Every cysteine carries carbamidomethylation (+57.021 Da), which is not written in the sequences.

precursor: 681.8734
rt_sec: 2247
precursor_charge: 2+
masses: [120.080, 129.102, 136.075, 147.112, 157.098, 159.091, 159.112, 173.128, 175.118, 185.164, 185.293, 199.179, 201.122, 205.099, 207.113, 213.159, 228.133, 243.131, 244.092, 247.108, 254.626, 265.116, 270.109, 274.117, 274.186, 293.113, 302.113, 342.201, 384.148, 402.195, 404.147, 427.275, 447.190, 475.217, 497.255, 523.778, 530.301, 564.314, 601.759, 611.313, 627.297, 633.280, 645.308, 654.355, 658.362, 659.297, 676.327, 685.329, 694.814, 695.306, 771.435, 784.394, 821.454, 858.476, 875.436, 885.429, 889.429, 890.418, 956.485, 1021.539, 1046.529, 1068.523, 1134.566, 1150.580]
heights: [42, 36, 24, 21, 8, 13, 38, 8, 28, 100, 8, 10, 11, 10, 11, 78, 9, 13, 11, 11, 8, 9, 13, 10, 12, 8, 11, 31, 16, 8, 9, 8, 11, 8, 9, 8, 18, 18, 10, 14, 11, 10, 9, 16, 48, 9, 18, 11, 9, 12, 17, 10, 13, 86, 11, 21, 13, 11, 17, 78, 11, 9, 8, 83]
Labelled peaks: 136.075 immonium Y, 173.128 int(SI-CO), 175.118 y1+, 185.164 a2+, 201.122 int(SI), 213.159 b2+, 243.131 int(LE), 265.116 int(EY-CO), 293.113 int(EY), 342.201 b3+, 530.301 y4+, 658.362 y5+, 858.476 y7+, 1021.539 y8+, 1150.580 y9+
Suggested sequence: VLEYSIQNQLR
Confidence: very strong
PTMs: none
Elemental formula: C60H99N17O19
Calculated monoisotopic mass: 1361.7303 Da
Share of listed intensity explained: 49%
Bonds covered: 6 of 10
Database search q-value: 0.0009
Taxon: Caenorhabditis elegans

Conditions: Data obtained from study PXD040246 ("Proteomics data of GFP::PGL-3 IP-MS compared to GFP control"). The sample comes from Caenorhabditis elegans. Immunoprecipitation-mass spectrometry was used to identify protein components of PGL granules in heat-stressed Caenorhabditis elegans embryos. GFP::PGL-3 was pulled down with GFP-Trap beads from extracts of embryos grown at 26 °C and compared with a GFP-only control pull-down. Sample conditions: material: embryos; treatment: heat stress (26 °C); extract: GFP-Trap immunoprecipitation. The sample was digested using trypsin. Instrument: Orbitrap Exploris 480 (fragmentation by HCD).